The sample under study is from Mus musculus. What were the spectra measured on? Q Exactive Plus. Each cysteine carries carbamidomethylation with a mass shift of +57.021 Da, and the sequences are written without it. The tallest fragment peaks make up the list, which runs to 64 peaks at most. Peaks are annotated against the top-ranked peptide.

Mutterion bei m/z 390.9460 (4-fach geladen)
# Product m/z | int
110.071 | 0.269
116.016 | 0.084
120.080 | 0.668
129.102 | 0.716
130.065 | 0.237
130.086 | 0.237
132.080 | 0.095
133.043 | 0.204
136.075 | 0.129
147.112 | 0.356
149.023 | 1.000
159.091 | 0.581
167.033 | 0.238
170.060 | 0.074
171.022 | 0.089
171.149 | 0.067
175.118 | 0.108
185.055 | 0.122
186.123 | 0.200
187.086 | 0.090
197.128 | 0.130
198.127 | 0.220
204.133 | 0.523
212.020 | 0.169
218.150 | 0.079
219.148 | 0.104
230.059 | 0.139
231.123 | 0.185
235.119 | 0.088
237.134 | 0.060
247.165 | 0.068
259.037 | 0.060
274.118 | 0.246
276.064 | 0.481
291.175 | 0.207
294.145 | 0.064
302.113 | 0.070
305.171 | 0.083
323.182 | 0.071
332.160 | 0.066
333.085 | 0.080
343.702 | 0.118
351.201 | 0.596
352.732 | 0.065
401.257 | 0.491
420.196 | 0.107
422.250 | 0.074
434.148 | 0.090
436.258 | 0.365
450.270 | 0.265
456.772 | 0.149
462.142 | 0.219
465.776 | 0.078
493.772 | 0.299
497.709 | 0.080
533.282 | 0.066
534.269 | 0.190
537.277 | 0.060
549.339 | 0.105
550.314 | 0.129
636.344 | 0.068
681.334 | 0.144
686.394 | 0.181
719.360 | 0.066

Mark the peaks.
147.112: y1 +K
204.133: y2 +G
351.201: y3 +F
450.270: y4 +V
549.339: y5 +V
686.394: y6 +H
343.702: y6²⁺
436.258: y8²⁺ +GK
291.175: y8³⁺
493.772: y9²⁺ +D
550.314: y10²⁺ +L
276.064: b2 +CD
462.142: b3 +W
129.102: y1-H2O
130.086: y1-NH3
186.123: y2-H2O
497.709: b8-H2O²⁺
133.043: a1
434.148: a3
237.134: internal HV
274.118: internal DW-CO
302.113: internal DW
323.182: internal GKH
422.250: internal GKHV
110.071: Imm-H
120.080: Imm-F
159.091: Imm-W

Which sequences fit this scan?
1. CDWLDGKHVVFGK (prob. 99%)

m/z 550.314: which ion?
Peak at m/z 550.314, assigned y10²⁺: the last 10 residues (LDGKHVVFGK), charge 2+.

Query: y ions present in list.
y1, y2, y3, y4, y5, y6, y8, y9 and y10.